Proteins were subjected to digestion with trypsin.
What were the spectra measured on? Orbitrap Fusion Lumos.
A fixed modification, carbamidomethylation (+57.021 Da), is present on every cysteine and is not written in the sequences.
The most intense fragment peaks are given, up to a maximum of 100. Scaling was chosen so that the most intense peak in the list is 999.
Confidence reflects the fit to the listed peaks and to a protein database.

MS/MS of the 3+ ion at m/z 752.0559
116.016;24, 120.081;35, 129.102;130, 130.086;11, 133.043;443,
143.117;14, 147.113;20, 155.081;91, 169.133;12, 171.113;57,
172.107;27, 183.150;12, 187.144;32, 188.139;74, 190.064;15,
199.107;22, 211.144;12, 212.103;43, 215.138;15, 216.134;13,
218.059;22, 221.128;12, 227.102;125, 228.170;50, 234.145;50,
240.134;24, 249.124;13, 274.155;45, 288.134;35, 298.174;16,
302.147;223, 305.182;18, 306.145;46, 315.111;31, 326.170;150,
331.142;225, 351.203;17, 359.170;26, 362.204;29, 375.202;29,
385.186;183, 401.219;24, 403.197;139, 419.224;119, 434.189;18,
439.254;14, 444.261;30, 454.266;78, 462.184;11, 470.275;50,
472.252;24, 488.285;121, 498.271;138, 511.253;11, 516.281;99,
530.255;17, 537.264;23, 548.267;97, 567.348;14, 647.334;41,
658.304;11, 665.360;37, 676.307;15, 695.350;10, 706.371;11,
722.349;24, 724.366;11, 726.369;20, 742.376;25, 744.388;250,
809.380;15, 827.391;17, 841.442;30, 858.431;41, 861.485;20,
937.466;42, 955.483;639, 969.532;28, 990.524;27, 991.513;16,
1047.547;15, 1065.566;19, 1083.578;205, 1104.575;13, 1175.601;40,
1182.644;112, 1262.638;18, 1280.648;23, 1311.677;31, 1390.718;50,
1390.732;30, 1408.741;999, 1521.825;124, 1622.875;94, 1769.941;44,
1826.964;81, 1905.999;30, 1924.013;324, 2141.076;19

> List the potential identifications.
1. LGCPGFTLPEVKPNPVEGGASK (prob. 99%)

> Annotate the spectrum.
147.113 → y1
234.145 → y2
305.182 → y3
362.204 → y4
419.224 → y5
548.267 → y6
647.334 → y7
744.388 → y8
858.431 → y9
955.483 → y10
1083.578 → y11
1182.644 → y12
1408.741 → y14
1521.825 → y15
1622.875 → y16
1769.941 → y17
1826.964 → y18
1924.013 → y19
695.350 → y20^3+
2141.076 → y21
171.113 → b2
331.142 → b3
129.102 → y1-H2O
130.086 → y1-NH3
216.134 → y2-H2O
530.255 → y6-H2O
937.466 → y10-H2O
1065.566 → y11-H2O
1390.732 → y14-H2O
1905.999 → y19-H2O
143.117 → a2
155.081 → internal PG
183.150 → internal LP-CO
187.144 → internal TL-CO
190.064 → internal GC-CO
199.107 → internal PE-CO
211.144 → internal LP
212.103 → internal PN
215.138 → internal TL
218.059 → internal GC
221.128 → internal FT-CO
227.102 → internal PE
228.170 → internal VK
249.124 → internal FT
288.134 → internal GFT-H2O
302.147 → internal PGF
306.145 → internal GFT
315.111 → internal GCP
326.170 → internal PEV
403.197 → internal PGFT
439.254 → internal LPEV
454.266 → internal PEVK
511.253 → internal PVEGGA
516.281 → internal PGFTL
537.264 → internal PNPVE
665.360 → internal PEVKPN
120.081 → imm. F
133.043 → imm. C(cam)